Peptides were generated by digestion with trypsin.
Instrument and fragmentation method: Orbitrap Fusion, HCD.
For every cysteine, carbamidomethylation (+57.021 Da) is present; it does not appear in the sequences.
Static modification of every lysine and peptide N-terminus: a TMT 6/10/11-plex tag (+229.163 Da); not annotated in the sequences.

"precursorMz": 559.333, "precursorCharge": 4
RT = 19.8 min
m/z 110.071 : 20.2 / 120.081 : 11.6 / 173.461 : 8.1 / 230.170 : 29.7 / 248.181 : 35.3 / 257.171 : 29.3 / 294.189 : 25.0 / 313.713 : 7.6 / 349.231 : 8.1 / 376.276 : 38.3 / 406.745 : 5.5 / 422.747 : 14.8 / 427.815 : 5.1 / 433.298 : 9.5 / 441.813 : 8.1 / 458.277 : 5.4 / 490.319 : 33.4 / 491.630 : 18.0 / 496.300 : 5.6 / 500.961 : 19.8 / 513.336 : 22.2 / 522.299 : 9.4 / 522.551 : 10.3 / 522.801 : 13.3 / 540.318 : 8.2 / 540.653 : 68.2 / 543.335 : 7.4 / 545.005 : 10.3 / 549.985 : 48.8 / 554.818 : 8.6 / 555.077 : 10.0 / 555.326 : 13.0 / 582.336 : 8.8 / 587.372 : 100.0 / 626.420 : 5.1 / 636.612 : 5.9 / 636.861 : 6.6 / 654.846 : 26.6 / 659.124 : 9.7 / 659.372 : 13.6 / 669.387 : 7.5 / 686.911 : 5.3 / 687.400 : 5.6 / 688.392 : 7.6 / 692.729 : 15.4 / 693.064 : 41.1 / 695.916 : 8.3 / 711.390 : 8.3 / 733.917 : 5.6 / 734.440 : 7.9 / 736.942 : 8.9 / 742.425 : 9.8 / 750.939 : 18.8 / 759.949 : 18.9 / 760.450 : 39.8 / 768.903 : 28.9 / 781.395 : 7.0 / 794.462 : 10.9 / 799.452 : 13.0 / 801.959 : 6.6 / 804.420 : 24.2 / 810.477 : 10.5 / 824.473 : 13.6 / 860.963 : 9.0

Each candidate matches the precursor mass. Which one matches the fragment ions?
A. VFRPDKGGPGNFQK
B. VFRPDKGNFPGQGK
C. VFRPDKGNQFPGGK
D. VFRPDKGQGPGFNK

C = VFRPDKGNQFPGGK.

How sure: 0.99
Fragment matches: 587.372: y4; 549.985: b10³⁺; 376.276: y1; 490.319: y3; 230.170: tag ion; 294.189: y4²⁺; 500.961: b9³⁺; 750.939: b9²⁺; 422.747: b5²⁺; 824.473: b10²⁺; 555.326: p-NH3⁴⁺ 13C; 120.081: imm(F); 555.077: p-NH3⁴⁺; 742.425: b9-NH3²⁺; 433.298: y2; 582.336: b11³⁺; 695.916: y9²⁺; 734.440: y5; 801.959: y11²⁺; 687.400: y9-NH3²⁺; 458.277: b8³⁺; 686.911: b8²⁺